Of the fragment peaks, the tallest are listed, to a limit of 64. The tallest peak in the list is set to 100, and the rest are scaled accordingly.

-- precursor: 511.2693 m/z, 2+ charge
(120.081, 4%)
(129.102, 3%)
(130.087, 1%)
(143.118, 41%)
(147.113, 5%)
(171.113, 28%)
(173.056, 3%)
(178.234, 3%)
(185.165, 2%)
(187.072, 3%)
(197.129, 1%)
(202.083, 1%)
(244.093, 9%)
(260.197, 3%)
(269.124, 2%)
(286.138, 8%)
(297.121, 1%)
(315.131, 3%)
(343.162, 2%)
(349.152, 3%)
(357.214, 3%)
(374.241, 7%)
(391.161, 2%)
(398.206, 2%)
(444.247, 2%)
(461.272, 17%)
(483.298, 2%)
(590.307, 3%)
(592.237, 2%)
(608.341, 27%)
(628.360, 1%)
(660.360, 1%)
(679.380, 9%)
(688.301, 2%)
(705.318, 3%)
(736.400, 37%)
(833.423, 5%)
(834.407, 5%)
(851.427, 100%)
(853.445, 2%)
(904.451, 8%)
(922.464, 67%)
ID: VADGAFSNLK
Confidence: very strong
Modifications: none; Calculated mass: 1020.5240 Da; Matched intensity: 94%; Bond coverage: 9 of 9; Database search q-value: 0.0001
Fragment ions:
120.081: imm. F
129.102: y_1-H2O
130.087: y_1-NH3
143.118: a_2
147.113: y_1
171.113: b_2
173.056: internal-DG
187.072: internal-AD
202.083: internal-SN
244.093: internal-ADG
260.197: y_2
286.138: b_3
315.131: internal-ADGA
343.162: b_4
349.152: internal-FSN
357.214: y_3-NH3
374.241: y_3
391.161: internal-DGAF
444.247: y_4-NH3
461.272: y_4
608.341: y_5
679.380: y_6
736.400: y_7
833.423: y_8-H2O
834.407: y_8-NH3
851.427: y_8
904.451: y_9-H2O
922.464: y_9

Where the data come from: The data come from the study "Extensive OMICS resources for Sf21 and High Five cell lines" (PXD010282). Organisms in this study: Spodoptera frugiperda and Trichoplusia ni. The digest was prepared with trypsin. These are deconvoluted peaks, so an ion of higher charge, the precursor included, can appear at its 1+ m/z.